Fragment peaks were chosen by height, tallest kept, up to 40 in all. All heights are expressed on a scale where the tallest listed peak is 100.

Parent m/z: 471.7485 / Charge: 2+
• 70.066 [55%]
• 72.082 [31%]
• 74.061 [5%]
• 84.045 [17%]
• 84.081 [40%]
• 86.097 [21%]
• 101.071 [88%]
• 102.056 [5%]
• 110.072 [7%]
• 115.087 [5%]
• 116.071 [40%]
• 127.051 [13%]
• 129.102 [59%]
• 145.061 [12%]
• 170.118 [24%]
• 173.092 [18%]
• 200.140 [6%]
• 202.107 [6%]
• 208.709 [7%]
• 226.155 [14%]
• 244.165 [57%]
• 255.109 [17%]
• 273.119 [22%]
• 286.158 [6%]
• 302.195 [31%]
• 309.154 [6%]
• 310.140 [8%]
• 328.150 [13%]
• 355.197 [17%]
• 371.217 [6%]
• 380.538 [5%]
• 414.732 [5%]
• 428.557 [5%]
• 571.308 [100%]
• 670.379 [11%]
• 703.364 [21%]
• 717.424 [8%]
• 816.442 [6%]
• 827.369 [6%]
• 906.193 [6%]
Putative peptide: GSQVPTEPK
Probability correct: 0.98
Other candidates: -
Modified residues: none
Chemical formula: C40H67N11O15
Calculated mass: 941.4818 Da
Precursor mass error: +0.7 ppm
Share of listed intensity explained: 71%
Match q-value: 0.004
Source protein: Syndecan-4 (SDC4, P31431)
Protein positions: 96-104
Order not fixed by the main ion series: G1-S2, P5-E7, P8-K9
Annotation:
• 70.066 [55%] = imm P
• 72.082 [31%] = imm V
• 74.061 [5%] = imm T
• 84.045 [17%] = imm E-H2O
• 84.081 [40%] = imm K-NH3
• 86.097 [21%] = unassigned
• 101.071 [88%] = imm Q
• 102.056 [5%] = imm E
• 110.072 [7%] = unassigned
• 115.087 [5%] = unassigned
• 116.071 [40%] = unassigned
• 127.051 [13%] = b2-H2O+
• 129.102 [59%] = y1-H2O+
• 145.061 [12%] = b2+
• 170.118 [24%] = unassigned
• 173.092 [18%] = unassigned
• 200.140 [6%] = unassigned
• 202.107 [6%] = unassigned
• 208.709 [7%] = unassigned
• 226.155 [14%] = y2-H2O+
• 244.165 [57%] = y2+
• 255.109 [17%] = b3-H2O+
• 273.119 [22%] = b3+
• 286.158 [6%] = y5++
• 302.195 [31%] = unassigned
• 309.154 [6%] = unassigned
• 310.140 [8%] = PTE-H2O internal
• 328.150 [13%] = PTE internal
• 355.197 [17%] = y3-H2O+
• 371.217 [6%] = unassigned
• 380.538 [5%] = unassigned
• 414.732 [5%] = unassigned
• 428.557 [5%] = unassigned
• 571.308 [100%] = y5+
• 670.379 [11%] = y6+
• 703.364 [21%] = unassigned
• 717.424 [8%] = unassigned
• 816.442 [6%] = unassigned
• 827.369 [6%] = unassigned
• 906.193 [6%] = unassigned

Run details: Sample organism: Homo sapiens. Conditions of this sample: material: ovarian tumor tissue; clinical group: high-grade serous ovarian carcinoma; extract: MHC class I immunoprecipitated peptides (W6/32). Was there a digestion step? No, the peptides were measured without protease treatment. Data were collected on Q Exactive HF.